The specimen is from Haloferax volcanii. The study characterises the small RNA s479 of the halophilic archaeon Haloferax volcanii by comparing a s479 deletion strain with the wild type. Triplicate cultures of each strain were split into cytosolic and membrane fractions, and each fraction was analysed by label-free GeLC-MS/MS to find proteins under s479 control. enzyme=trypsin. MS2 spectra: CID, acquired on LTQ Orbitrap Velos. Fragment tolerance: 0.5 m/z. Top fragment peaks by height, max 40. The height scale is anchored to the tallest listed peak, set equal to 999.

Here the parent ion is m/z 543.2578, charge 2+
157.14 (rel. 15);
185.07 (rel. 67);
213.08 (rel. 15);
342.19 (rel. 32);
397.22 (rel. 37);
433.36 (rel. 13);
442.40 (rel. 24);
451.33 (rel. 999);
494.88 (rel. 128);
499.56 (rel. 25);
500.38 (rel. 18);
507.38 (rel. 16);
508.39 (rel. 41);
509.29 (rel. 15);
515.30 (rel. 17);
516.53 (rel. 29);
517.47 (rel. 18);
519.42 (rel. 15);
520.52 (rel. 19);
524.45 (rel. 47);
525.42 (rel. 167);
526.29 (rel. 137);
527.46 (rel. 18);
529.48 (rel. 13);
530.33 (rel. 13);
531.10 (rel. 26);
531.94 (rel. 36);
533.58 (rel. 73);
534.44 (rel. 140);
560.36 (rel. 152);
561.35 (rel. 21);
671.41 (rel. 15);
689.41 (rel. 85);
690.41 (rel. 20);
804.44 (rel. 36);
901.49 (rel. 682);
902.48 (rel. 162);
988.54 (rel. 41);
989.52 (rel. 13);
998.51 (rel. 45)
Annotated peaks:
560.36 y5
689.41 y6
804.44 y7
901.49 y8
451.33 y8^2+
988.54 y9
494.88 y9^2+
185.07 b2
397.22 b4
526.29 b5
671.41 y6-H2O
442.40 y8-H2O^2+
508.39 b5-H2O
157.14 a2
534.44 precursor-H2O^2+
509.29 b5-H2O 13C
527.46 b5 13C
561.35 y5 13C
690.41 y6 13C
902.48 y8 13C
989.52 y9 13C
Putative peptide: PSPDEPSTQK (prob. 99%)
Modifications: none | Formula: C45H72N12O19 | Monoisotopic mass: 1084.5037 Da | Precursor mass error: -2.4 ppm | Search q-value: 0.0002 | Source protein: Uncharacterized protein (JK351_19725, A0A8T5CJ99) | Taxon: Haloferax volcanii | Precursor neutral mass: 1084.501 Da | Residues whose order the peaks leave open: P6-K10